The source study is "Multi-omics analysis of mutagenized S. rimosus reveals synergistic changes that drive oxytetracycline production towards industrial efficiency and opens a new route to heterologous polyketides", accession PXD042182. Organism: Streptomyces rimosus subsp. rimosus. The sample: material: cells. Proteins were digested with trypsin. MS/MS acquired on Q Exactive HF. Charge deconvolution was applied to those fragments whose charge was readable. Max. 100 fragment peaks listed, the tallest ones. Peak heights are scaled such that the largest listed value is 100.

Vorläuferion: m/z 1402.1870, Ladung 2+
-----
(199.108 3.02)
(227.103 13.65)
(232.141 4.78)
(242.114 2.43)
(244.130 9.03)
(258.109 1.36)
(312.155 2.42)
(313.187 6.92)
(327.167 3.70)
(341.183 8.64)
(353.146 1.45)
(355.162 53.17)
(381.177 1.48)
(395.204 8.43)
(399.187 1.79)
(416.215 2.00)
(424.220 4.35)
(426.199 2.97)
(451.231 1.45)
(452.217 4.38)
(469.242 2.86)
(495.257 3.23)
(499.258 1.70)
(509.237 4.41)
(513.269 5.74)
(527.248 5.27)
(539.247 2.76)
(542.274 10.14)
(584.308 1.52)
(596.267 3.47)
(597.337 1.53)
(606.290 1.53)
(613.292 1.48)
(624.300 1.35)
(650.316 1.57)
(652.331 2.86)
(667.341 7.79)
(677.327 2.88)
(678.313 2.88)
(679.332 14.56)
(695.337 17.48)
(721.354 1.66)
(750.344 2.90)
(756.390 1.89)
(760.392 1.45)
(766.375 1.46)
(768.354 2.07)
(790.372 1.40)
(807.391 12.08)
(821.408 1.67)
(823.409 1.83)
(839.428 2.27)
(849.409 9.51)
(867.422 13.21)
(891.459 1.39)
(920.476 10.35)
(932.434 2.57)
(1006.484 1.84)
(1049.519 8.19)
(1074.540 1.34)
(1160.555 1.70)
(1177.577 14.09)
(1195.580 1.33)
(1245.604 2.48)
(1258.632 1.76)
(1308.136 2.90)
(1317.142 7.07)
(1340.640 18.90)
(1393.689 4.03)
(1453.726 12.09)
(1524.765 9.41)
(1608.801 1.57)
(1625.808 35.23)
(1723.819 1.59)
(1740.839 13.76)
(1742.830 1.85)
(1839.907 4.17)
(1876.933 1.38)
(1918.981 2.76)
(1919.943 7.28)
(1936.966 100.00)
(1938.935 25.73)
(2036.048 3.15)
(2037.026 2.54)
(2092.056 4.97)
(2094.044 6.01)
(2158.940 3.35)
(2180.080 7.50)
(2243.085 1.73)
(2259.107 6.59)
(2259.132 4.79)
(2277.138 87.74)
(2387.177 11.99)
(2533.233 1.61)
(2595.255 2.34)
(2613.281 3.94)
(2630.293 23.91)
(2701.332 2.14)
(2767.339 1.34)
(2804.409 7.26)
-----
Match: TAPEQPSGVPVDTALYQEIQHFYGR
Estimated confidence: near certain
Formula: C126H187N33O40; Calculated mass: 2802.3613 Da; Precursor mass error: -0.7 ppm; Backbone bonds with an ion: 19 of 24; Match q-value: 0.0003; Protein match: SnoaL-like domain-containing protein (SRIMR7_02430, A0ABY3YUI3); Location: 2-26; Precursor neutral mass: 2802.359 Da; Residues the ladder does not order: T1-E4, S7-G8, G24-R25
Fragment matches:
mz,ion
1936.966,y16
2277.138,y20
355.162,int. PEQ
1625.808,y13
1340.640,y10
679.332,y5
1177.577,y9
1740.839,y14
227.103,int. PE
867.422,b9
1453.726,y11
807.391,y6
2387.177,y21-18
920.476,y7
542.274,y4
849.409,b9-18
1524.765,y12
244.130,int. SGV
341.183,int. PSGV
395.204,y3
1049.519,y8
2180.080,y19
1919.943,y16-17
2259.107,y20-18
527.248,b5
232.141,y2
509.237,b5-18
452.217,int. PEQP
1839.907,y15
1393.689,precursor-17^2+
2613.281,y23-18
596.267,int. PEQPSG
199.108,int. PE-28
426.199,int. APEQ
750.344,b8-18
539.247,int. PEQPS
242.114,int. PSG
312.155,int. PVD
839.428,a9
768.354,b8
399.187,b4
1160.555,b12-18
1723.819,y14-17
1608.801,b16-18
606.290,b6-18
381.177,b4-18
790.372,y6-17
258.109,int. EQ
624.300,b6